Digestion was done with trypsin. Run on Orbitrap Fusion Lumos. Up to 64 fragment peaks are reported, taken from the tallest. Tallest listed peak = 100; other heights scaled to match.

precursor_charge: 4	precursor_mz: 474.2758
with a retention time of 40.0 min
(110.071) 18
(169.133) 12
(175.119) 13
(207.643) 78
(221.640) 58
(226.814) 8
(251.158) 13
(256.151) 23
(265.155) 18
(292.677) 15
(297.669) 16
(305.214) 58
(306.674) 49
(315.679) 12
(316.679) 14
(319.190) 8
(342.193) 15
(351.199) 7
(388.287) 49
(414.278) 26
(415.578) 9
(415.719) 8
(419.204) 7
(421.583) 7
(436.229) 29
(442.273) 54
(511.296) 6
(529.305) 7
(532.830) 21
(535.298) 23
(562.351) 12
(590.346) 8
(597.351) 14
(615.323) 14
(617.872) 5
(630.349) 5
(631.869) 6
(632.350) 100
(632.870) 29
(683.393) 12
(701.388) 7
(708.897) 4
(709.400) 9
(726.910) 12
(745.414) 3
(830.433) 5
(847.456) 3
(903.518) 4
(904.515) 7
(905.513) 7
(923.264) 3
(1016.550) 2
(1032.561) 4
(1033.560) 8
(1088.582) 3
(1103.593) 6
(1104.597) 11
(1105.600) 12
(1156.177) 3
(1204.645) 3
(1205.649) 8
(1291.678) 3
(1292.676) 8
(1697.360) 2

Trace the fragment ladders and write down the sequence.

The neutral mass of the precursor (m/z 474.2758, 4+) is 1893.074 Da.

For the y series, read from the C-terminus and start from water plus a proton (19.018):
y1 175.119: +156.101 = R
y3 436.229: +261.110 = tentatively F + N, order unknown
y4 535.298: +99.069 = V
y5 632.350: +97.052 = P
Remaining mass between the last y ion and MH+: 1261.73 = a stretch of undetermined residues

b series read N-terminus first; origin at a proton (1.007):
b1 442.273: +441.266 = H with the terminal +304.21
b2 529.305: +87.032 = S
b3 630.349: +101.044 = T
b4 701.388: +71.039 = A
b5 830.433: +129.045 = E

From b 830.433, y 632.350 and the neutral mass: 432.31 = K(+304.21)

What the steps support is (+304.21)-HSTAEK(+304.21)PV{261.110}R; they leave the rest open.

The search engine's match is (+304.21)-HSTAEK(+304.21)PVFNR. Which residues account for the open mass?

FN accounts for the 261.110 gap (calc. 261.111).
The whole peptide comes to 1893.072 Da, against 1893.074 measured.

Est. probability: 0.99
Ions assigned:
  632.350 y5
  305.214 cleaved tag
  221.640 b1 2+
  442.273 b1
  306.674 b3-H2O 2+
  632.870 y8 2+
  436.229 y3
  414.278 a1
  535.298 y4
  256.151 b2-H2O 2+
  532.830 y6 2+
  265.155 b2 2+
  110.071 H immonium
  342.193 b4-H2O 2+
  615.323 y5-NH3
  316.679 y5 2+
  597.351 y7 2+
  175.119 y1
  315.679 b3 2+
  726.910 y10 2+
  562.351 internal EK(+304.21)
  683.393 y9 2+
  415.719 b5 2+
  421.583 b6 3+
  701.388 b4
  529.305 b2
  419.204 y3-NH3
  351.199 b4 2+
  511.296 b2-H2O
  631.869 b6 2+
  830.433 b5
  630.349 b3